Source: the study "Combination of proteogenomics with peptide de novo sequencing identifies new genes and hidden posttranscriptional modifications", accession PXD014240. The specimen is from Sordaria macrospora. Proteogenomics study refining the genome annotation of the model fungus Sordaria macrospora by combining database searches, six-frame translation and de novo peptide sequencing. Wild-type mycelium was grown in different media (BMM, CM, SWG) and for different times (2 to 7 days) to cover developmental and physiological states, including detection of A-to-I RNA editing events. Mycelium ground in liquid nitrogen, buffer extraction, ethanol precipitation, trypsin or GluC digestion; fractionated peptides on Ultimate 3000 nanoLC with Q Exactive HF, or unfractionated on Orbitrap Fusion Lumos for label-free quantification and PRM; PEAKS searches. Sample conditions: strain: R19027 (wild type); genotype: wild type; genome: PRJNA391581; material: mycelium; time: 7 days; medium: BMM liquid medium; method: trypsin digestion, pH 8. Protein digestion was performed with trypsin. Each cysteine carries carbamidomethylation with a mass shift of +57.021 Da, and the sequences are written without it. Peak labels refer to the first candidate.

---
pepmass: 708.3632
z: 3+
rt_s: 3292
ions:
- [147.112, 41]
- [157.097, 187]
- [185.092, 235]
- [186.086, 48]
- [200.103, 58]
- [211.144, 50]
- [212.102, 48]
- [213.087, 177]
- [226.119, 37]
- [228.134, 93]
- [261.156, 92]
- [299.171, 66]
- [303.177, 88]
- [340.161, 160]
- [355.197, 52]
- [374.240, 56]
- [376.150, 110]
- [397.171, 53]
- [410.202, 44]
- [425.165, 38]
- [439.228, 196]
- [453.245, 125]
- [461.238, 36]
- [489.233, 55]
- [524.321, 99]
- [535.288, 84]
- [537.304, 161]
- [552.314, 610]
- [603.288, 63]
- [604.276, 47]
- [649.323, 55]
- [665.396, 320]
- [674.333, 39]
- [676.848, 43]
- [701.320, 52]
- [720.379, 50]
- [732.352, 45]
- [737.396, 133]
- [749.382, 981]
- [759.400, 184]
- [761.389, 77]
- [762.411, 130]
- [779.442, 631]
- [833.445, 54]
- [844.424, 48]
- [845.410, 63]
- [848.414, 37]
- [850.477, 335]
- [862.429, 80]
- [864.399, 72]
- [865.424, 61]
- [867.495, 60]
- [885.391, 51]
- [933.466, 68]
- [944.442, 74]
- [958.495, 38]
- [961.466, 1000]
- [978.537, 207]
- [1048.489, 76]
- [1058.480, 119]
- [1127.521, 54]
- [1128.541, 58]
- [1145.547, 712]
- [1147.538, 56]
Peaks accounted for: 147.112 = y1, 157.097 = int(PS-CO), 185.092 = int(PS), 186.086 = int(NA), 200.103 = int(AQ), 211.144 = b2, 212.102 = int(PN), 213.087 = int(PD), 226.119 = int(QP), 228.134 = int(QV), 261.156 = y2, 299.171 = int(LNA), 340.161 = int(PNQ), 374.240 = y3, 376.150 = int(PDY), 397.171 = int(PSPD), 410.202 = int(QPSP), 425.165 = int(PDPD), 439.228 = int(PNQV), 453.245 = b4, 489.233 = int(PDYL), 524.321 = a5, 535.288 = b5-NH3, 537.304 = y4, 552.314 = b5, 665.396 = b6, 732.352 = y6-NH3, 749.382 = y6, 762.411 = b7-NH3, 779.442 = b7, 833.445 = b8-NH3, 850.477 = b8, 944.442 = y8-NH3, 961.466 = y8, 978.537 = b9, 1048.489 = y9, 1145.547 = y10
Ranked matches:
* IPNQVLNAQPSPDPDYLNK	near certain, 99%
PTMs: none
Calculated mass: 2122.0695 Da
Matched intensity: 81%
Bond coverage: 14 of 18
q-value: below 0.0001
Protein: Uncharacterized protein (SMACR_05793, A0A8S8ZEW1)
Taxon: Sordaria macrospora
Observed mass: 2122.068 Da
Residues whose order the peaks leave open: I1-P2, N3-Q4, P12-D13, P14-D15